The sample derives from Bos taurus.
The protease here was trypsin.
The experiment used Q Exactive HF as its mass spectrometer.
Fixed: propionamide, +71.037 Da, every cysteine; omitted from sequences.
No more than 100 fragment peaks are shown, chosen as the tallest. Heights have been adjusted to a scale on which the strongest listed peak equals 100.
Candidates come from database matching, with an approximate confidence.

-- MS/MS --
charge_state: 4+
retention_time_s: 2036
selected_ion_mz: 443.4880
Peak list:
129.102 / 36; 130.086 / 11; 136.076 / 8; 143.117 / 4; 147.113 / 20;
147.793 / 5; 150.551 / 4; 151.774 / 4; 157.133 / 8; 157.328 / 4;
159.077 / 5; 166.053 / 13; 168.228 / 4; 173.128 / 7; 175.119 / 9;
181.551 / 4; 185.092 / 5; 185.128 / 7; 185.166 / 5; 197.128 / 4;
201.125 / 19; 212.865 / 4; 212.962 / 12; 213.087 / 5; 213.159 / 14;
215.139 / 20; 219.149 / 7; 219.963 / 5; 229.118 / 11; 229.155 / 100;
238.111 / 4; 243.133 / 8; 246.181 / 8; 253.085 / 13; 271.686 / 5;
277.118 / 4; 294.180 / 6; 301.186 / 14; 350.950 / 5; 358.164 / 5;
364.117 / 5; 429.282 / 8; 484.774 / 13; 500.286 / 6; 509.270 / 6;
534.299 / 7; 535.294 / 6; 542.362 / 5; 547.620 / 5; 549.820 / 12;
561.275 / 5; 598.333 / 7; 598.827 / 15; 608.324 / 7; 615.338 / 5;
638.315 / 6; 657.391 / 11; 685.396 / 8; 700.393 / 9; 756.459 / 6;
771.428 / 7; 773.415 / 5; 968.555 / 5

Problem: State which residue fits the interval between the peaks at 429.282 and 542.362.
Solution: A difference of 113.080 is observed; it matches leucine or isoleucine (L/I), residue mass 113.084.

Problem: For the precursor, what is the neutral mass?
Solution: 1769.923 Da, the result of (m/z minus 1.00728) times 4.

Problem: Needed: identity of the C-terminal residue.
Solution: K, lysine.

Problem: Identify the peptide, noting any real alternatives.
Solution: IEGEM(ox)KVPDVDIKGPK (prob. 0.99)

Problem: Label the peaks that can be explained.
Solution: 129.10 (y_1-H2O), 130.09 (y_1-NH3), 147.11 (y_1), 215.14 (a_2), 243.13 (b_2), 271.69 (y_5^2+), 301.19 (y_3), 429.28 (y_4), 484.77 (y_9^2+), 534.30 (y_10^2+), 542.36 (y_5), 657.39 (y_6), 756.46 (y_7), 968.56 (y_9)

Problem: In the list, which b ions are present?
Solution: b2.

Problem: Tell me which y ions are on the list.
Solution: y1, y3, y4, y5, y6, y7, y9 and y10.

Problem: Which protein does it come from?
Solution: AHNAK nucleoprotein (AHNAK, A0A3Q1NE82), residues 1222 to 1237.